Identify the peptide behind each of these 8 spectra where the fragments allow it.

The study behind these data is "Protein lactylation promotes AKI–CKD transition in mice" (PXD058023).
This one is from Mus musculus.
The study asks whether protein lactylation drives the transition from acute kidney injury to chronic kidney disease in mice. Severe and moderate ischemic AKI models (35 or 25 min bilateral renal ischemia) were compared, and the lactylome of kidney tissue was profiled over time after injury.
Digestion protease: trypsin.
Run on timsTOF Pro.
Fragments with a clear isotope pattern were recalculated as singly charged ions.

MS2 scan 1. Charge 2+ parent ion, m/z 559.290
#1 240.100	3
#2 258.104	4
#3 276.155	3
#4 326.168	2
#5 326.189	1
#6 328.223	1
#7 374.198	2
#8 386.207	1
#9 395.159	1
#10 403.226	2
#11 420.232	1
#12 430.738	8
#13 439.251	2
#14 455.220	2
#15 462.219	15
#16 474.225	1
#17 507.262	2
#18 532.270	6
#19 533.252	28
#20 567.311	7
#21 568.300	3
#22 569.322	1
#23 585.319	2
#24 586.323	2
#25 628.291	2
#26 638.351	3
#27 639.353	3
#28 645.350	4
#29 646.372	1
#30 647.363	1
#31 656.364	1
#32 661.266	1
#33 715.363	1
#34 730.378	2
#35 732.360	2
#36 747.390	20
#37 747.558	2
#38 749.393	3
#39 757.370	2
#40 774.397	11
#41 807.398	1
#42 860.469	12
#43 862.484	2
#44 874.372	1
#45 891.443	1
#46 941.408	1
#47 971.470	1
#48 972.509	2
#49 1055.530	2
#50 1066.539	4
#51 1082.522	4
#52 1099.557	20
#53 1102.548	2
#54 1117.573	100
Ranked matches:
* EQIK[hydroxyisobutyryl]AGEEK, probability 90%
Labelled peaks:
#1 240.100	3 b2-18
#2 258.104	4 b2
#3 276.155	3 y2
#4 326.168	2 ?
#5 326.189	1 ?
#6 328.223	1 ?
#7 374.198	2 y6^2
#8 386.207	1 ?
#9 395.159	1 ?
#10 403.226	2 ?
#11 420.232	1 ?
#12 430.738	8 y7^2
#13 439.251	2 ?
#14 455.220	2 ?
#15 462.219	15 y4
#16 474.225	1 ?
#17 507.262	2 ?
#18 532.270	6 ?
#19 533.252	28 y5
#20 567.311	7 b4-18
#21 568.300	3 b4-17
#22 569.322	1 ?
#23 585.319	2 b4
#24 586.323	2 ?
#25 628.291	2 ?
#26 638.351	3 b5-18
#27 639.353	3 ?
#28 645.350	4 ?
#29 646.372	1 ?
#30 647.363	1 ?
#31 656.364	1 b5
#32 661.266	1 ?
#33 715.363	1 ?
#34 730.378	2 ?
#35 732.360	2 ?
#36 747.390	20 y6
#37 747.558	2 ?
#38 749.393	3 ?
#39 757.370	2 ?
#40 774.397	11 ?
#41 807.398	1 ?
#42 860.469	12 y7
#43 862.484	2 ?
#44 874.372	1 ?
#45 891.443	1 ?
#46 941.408	1 ?
#47 971.470	1 b8
#48 972.509	2 ?
#49 1055.530	2 ?
#50 1066.539	4 ?
#51 1082.522	4 ?
#52 1099.557	20 ?
#53 1102.548	2 ?
#54 1117.573	100 prec

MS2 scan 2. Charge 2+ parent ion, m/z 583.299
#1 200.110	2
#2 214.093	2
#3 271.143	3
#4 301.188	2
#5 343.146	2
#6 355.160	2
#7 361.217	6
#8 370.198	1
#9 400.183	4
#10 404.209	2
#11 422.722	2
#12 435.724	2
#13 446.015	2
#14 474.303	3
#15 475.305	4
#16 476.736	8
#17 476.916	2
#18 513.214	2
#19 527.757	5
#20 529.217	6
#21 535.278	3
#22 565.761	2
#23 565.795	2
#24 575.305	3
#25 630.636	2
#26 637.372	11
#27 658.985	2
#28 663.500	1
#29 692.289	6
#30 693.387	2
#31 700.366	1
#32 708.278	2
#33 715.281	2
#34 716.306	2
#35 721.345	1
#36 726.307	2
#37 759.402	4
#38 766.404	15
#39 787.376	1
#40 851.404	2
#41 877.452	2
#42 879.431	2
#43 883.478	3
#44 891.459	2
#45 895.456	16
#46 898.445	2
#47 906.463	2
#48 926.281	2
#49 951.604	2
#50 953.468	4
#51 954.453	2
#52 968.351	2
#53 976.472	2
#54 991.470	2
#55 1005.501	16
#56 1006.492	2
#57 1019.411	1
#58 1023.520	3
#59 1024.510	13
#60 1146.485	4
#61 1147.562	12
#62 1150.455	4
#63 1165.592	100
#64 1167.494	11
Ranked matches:
* AAQEEYIK[Carboxymethyl]R, probability 75%
* none of these, probability 25%
Labelled peaks:
#1 200.110	2 ?
#2 214.093	2 ?
#3 271.143	3 b3
#4 301.188	2 ?
#5 343.146	2 ?
#6 355.160	2 ?
#7 361.217	6 y2
#8 370.198	1 ?
#9 400.183	4 b4
#10 404.209	2 ?
#11 422.722	2 ?
#12 435.724	2 ?
#13 446.015	2 ?
#14 474.303	3 y3
#15 475.305	4 ?
#16 476.736	8 ?
#17 476.916	2 ?
#18 513.214	2 ?
#19 527.757	5 ?
#20 529.217	6 b5
#21 535.278	3 ?
#22 565.761	2 ?
#23 565.795	2 ?
#24 575.305	3 ?
#25 630.636	2 ?
#26 637.372	11 y4
#27 658.985	2 ?
#28 663.500	1 ?
#29 692.289	6 b6
#30 693.387	2 ?
#31 700.366	1 ?
#32 708.278	2 ?
#33 715.281	2 ?
#34 716.306	2 ?
#35 721.345	1 ?
#36 726.307	2 ?
#37 759.402	4 ?
#38 766.404	15 y5
#39 787.376	1 b7-18
#40 851.404	2 ?
#41 877.452	2 y6-18
#42 879.431	2 ?
#43 883.478	3 ?
#44 891.459	2 ?
#45 895.456	16 y6
#46 898.445	2 ?
#47 906.463	2 ?
#48 926.281	2 ?
#49 951.604	2 ?
#50 953.468	4 ?
#51 954.453	2 ?
#52 968.351	2 ?
#53 976.472	2 ?
#54 991.470	2 b8
#55 1005.501	16 y7-18
#56 1006.492	2 y7-17
#57 1019.411	1 ?
#58 1023.520	3 y7
#59 1024.510	13 ?
#60 1146.485	4 ?
#61 1147.562	12 ?
#62 1150.455	4 ?
#63 1165.592	100 prec
#64 1167.494	11 ?

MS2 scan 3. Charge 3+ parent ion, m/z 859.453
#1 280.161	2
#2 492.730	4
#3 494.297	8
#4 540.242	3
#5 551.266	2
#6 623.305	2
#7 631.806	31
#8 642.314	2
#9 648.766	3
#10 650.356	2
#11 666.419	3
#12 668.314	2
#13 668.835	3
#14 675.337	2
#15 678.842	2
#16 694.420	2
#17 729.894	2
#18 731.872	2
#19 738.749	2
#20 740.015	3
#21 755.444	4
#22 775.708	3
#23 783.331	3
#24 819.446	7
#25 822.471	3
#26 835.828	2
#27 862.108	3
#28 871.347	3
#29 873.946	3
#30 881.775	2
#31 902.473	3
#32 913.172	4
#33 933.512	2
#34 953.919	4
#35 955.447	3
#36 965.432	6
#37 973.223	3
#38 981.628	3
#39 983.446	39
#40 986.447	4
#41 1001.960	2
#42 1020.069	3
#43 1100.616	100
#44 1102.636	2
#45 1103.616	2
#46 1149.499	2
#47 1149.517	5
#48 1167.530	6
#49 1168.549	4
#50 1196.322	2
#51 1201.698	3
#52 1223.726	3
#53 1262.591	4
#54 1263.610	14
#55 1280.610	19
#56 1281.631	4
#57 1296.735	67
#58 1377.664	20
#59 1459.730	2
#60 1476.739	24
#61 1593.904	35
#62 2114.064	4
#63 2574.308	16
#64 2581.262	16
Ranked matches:
* TFQYQDSLPSLPVPALEESLK[hydroxyisobutyryl]K, probability 35%
* none of these, probability 65%
Labelled peaks:
#1 280.161	2 ?
#2 492.730	4 ?
#3 494.297	8 internal PSLPV
#4 540.242	3 b4
#5 551.266	2 ?
#6 623.305	2 ?
#7 631.806	31 ?
#8 642.314	2 ?
#9 648.766	3 ?
#10 650.356	2 ?
#11 666.419	3 ?
#12 668.314	2 ?
#13 668.835	3 ?
#14 675.337	2 ?
#15 678.842	2 ?
#16 694.420	2 ?
#17 729.894	2 ?
#18 731.872	2 ?
#19 738.749	2 ?
#20 740.015	3 ?
#21 755.444	4 ?
#22 775.708	3 ?
#23 783.331	3 b6
#24 819.446	7 y6
#25 822.471	3 ?
#26 835.828	2 ?
#27 862.108	3 ?
#28 871.347	3 ?
#29 873.946	3 ?
#30 881.775	2 ?
#31 902.473	3 ?
#32 913.172	4 ?
#33 933.512	2 ?
#34 953.919	4 ?
#35 955.447	3 a8
#36 965.432	6 b8-18
#37 973.223	3 ?
#38 981.628	3 ?
#39 983.446	39 b8
#40 986.447	4 ?
#41 1001.960	2 ?
#42 1020.069	3 ?
#43 1100.616	100 y9
#44 1102.636	2 ?
#45 1103.616	2 ?
#46 1149.499	2 ?
#47 1149.517	5 b10-18
#48 1167.530	6 b10
#49 1168.549	4 ?
#50 1196.322	2 ?
#51 1201.698	3 ?
#52 1223.726	3 ?
#53 1262.591	4 b11-18
#54 1263.610	14 ?
#55 1280.610	19 b11
#56 1281.631	4 ?
#57 1296.735	67 y11
#58 1377.664	20 b12
#59 1459.730	2 ?
#60 1476.739	24 b13
#61 1593.904	35 y14
#62 2114.064	4 ?
#63 2574.308	16 ?
#64 2581.262	16 ?

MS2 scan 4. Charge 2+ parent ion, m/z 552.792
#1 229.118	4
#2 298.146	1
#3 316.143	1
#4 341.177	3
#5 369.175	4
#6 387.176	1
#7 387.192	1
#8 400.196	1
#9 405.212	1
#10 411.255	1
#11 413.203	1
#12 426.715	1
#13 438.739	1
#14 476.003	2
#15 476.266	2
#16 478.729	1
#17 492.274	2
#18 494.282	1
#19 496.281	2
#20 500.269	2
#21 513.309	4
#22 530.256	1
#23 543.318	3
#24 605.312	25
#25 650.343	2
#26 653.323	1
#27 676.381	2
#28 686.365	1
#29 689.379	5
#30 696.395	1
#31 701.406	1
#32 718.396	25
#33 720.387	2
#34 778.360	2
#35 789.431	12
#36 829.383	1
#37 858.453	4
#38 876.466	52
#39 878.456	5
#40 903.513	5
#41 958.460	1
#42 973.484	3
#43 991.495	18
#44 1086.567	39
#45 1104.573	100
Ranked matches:
* LDSALEK[hydroxyisobutyryl]DK, probability 85%
* none of these, probability 15%
Labelled peaks:
#1 229.118	4 b2
#2 298.146	1 ?
#3 316.143	1 ?
#4 341.177	3 ?
#5 369.175	4 b4-18
#6 387.176	1 ?
#7 387.192	1 b4
#8 400.196	1 ?
#9 405.212	1 ?
#10 411.255	1 ?
#11 413.203	1 ?
#12 426.715	1 ?
#13 438.739	1 y7^2
#14 476.003	2 ?
#15 476.266	2 y3
#16 478.729	1 ?
#17 492.274	2 ?
#18 494.282	1 ?
#19 496.281	2 ?
#20 500.269	2 b5
#21 513.309	4 ?
#22 530.256	1 ?
#23 543.318	3 ?
#24 605.312	25 y4
#25 650.343	2 ?
#26 653.323	1 ?
#27 676.381	2 ?
#28 686.365	1 ?
#29 689.379	5 ?
#30 696.395	1 ?
#31 701.406	1 ?
#32 718.396	25 y5
#33 720.387	2 ?
#34 778.360	2 ?
#35 789.431	12 y6
#36 829.383	1 ?
#37 858.453	4 y7-18
#38 876.466	52 y7
#39 878.456	5 ?
#40 903.513	5 ?
#41 958.460	1 b8
#42 973.484	3 y8-18
#43 991.495	18 y8
#44 1086.567	39 ?
#45 1104.573	100 prec

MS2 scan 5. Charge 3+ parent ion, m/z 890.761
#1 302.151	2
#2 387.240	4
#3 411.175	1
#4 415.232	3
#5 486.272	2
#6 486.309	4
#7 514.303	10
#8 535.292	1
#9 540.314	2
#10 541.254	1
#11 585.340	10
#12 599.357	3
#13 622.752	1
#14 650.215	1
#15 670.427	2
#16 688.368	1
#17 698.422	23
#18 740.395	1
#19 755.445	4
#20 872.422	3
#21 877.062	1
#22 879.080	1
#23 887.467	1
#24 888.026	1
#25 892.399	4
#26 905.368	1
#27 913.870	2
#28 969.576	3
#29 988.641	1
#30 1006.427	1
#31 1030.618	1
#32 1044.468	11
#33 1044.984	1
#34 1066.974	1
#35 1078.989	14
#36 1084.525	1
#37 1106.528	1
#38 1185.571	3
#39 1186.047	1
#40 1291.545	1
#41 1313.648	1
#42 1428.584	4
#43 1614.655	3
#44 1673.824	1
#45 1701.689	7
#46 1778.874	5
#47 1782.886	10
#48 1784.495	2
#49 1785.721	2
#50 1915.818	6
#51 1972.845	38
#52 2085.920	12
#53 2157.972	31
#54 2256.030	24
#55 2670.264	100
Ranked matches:
* GPFLVALGK[hydroxyisobutyryl]SWHPEEFNC[Carbamidomethyl]AHC[Carbamidomethyl]K, probability 40%
* none of these, probability 60%
Labelled peaks:
#1 302.151	2 b3
#2 387.240	4 a4
#3 411.175	1 internal SWH
#4 415.232	3 b4
#5 486.272	2 ?
#6 486.309	4 a5
#7 514.303	10 b5
#8 535.292	1 ?
#9 540.314	2 ?
#10 541.254	1 ?
#11 585.340	10 b6
#12 599.357	3 ?
#13 622.752	1 ?
#14 650.215	1 ?
#15 670.427	2 a7
#16 688.368	1 ?
#17 698.422	23 b7
#18 740.395	1 ?
#19 755.445	4 b8
#20 872.422	3 ?
#21 877.062	1 ?
#22 879.080	1 ?
#23 887.467	1 ?
#24 888.026	1 ?
#25 892.399	4 ?
#26 905.368	1 ?
#27 913.870	2 ?
#28 969.576	3 b9
#29 988.641	1 ?
#30 1006.427	1 ?
#31 1030.618	1 ?
#32 1044.468	11 ?
#33 1044.984	1 ?
#34 1066.974	1 ?
#35 1078.989	14 y17^2
#36 1084.525	1 ?
#37 1106.528	1 ?
#38 1185.571	3 ?
#39 1186.047	1 ?
#40 1291.545	1 ?
#41 1313.648	1 ?
#42 1428.584	4 y11
#43 1614.655	3 y12
#44 1673.824	1 ?
#45 1701.689	7 y13
#46 1778.874	5 ?
#47 1782.886	10 ?
#48 1784.495	2 ?
#49 1785.721	2 ?
#50 1915.818	6 y14
#51 1972.845	38 y15
#52 2085.920	12 y16
#53 2157.972	31 ?
#54 2256.030	24 y18
#55 2670.264	100 prec

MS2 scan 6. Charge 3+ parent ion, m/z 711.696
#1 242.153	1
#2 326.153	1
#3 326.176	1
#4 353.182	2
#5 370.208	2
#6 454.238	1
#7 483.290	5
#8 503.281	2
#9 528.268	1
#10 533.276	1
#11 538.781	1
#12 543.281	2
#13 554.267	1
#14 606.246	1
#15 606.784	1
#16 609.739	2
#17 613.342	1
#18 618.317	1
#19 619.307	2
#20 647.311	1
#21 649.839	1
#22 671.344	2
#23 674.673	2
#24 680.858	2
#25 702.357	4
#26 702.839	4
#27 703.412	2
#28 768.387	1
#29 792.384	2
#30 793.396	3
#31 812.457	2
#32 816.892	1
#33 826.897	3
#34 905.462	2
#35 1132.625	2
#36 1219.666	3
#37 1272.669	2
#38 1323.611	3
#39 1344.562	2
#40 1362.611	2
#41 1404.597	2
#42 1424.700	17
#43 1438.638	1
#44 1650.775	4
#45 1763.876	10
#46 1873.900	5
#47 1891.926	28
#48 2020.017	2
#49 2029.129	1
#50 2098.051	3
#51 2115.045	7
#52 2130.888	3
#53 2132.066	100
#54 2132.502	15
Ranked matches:
* LQQLK[hydroxyisobutyryl]DETGELSSADEKR, probability 85%
* none of these, probability 15%
Labelled peaks:
#1 242.153	1 b2
#2 326.153	1 ?
#3 326.176	1 ?
#4 353.182	2 y6^2
#5 370.208	2 b3
#6 454.238	1 ?
#7 483.290	5 b4
#8 503.281	2 ?
#9 528.268	1 ?
#10 533.276	1 ?
#11 538.781	1 ?
#12 543.281	2 ?
#13 554.267	1 ?
#14 606.246	1 ?
#15 606.784	1 ?
#16 609.739	2 ?
#17 613.342	1 ?
#18 618.317	1 y5
#19 619.307	2 ?
#20 647.311	1 ?
#21 649.839	1 ?
#22 671.344	2 b11^2
#23 674.673	2 ?
#24 680.858	2 ?
#25 702.357	4 ?
#26 702.839	4 ?
#27 703.412	2 ?
#28 768.387	1 ?
#29 792.384	2 y7
#30 793.396	3 ?
#31 812.457	2 b6
#32 816.892	1 y14-18^2
#33 826.897	3 ?
#34 905.462	2 y8
#35 1132.625	2 ?
#36 1219.666	3 ?
#37 1272.669	2 ?
#38 1323.611	3 ?
#39 1344.562	2 ?
#40 1362.611	2 ?
#41 1404.597	2 ?
#42 1424.700	17 ?
#43 1438.638	1 ?
#44 1650.775	4 y14
#45 1763.876	10 y15
#46 1873.900	5 y16-18
#47 1891.926	28 y16
#48 2020.017	2 y17
#49 2029.129	1 ?
#50 2098.051	3 ?
#51 2115.045	7 ?
#52 2130.888	3 ?
#53 2132.066	100 ?
#54 2132.502	15 ?

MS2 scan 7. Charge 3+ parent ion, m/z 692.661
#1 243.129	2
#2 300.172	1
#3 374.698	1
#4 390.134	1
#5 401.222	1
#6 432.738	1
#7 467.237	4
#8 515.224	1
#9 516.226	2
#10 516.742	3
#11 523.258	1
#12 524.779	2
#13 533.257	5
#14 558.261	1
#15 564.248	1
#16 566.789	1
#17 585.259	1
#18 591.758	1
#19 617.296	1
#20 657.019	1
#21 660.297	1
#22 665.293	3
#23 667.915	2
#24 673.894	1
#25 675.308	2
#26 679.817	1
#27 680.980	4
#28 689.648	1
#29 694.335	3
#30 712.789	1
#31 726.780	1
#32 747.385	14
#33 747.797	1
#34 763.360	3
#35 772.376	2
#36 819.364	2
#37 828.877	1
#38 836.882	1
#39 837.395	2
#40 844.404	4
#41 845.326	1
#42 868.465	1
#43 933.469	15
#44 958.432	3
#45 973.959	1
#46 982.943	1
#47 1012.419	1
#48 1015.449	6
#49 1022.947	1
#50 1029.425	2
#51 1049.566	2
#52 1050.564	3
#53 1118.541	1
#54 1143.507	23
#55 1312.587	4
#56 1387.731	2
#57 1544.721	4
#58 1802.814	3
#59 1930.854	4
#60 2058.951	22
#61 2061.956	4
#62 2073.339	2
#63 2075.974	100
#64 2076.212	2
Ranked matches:
* LWREEEDGQWK[hydroxyisobutyryl]EEQK, probability 90%
Labelled peaks:
#1 243.129	2 ?
#2 300.172	1 b2
#3 374.698	1 ?
#4 390.134	1 ?
#5 401.222	1 ?
#6 432.738	1 ?
#7 467.237	4 y6^2
#8 515.224	1 ?
#9 516.226	2 y4-17
#10 516.742	3 ?
#11 523.258	1 ?
#12 524.779	2 ?
#13 533.257	5 y4
#14 558.261	1 ?
#15 564.248	1 ?
#16 566.789	1 ?
#17 585.259	1 ?
#18 591.758	1 ?
#19 617.296	1 y9^2
#20 657.019	1 ?
#21 660.297	1 ?
#22 665.293	3 b10^2
#23 667.915	2 ?
#24 673.894	1 ?
#25 675.308	2 ?
#26 679.817	1 ?
#27 680.980	4 ?
#28 689.648	1 ?
#29 694.335	3 ?
#30 712.789	1 ?
#31 726.780	1 ?
#32 747.385	14 y5
#33 747.797	1 ?
#34 763.360	3 b11-18^2
#35 772.376	2 b11^2
#36 819.364	2 ?
#37 828.877	1 ?
#38 836.882	1 b12^2
#39 837.395	2 ?
#40 844.404	4 ?
#41 845.326	1 ?
#42 868.465	1 ?
#43 933.469	15 y6
#44 958.432	3 b7
#45 973.959	1 ?
#46 982.943	1 ?
#47 1012.419	1 ?
#48 1015.449	6 b8
#49 1022.947	1 ?
#50 1029.425	2 ?
#51 1049.566	2 ?
#52 1050.564	3 ?
#53 1118.541	1 y8
#54 1143.507	23 b9
#55 1312.587	4 ?
#56 1387.731	2 ?
#57 1544.721	4 ?
#58 1802.814	3 ?
#59 1930.854	4 ?
#60 2058.951	22 ?
#61 2061.956	4 ?
#62 2073.339	2 ?
#63 2075.974	100 prec
#64 2076.212	2 ?

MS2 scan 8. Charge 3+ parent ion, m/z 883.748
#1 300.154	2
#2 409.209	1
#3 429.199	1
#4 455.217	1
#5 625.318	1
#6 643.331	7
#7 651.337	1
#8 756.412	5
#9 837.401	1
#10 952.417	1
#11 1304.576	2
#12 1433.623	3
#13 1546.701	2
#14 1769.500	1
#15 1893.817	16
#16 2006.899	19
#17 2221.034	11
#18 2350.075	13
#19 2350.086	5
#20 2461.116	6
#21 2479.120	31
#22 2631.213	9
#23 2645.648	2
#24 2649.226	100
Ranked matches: no reliable match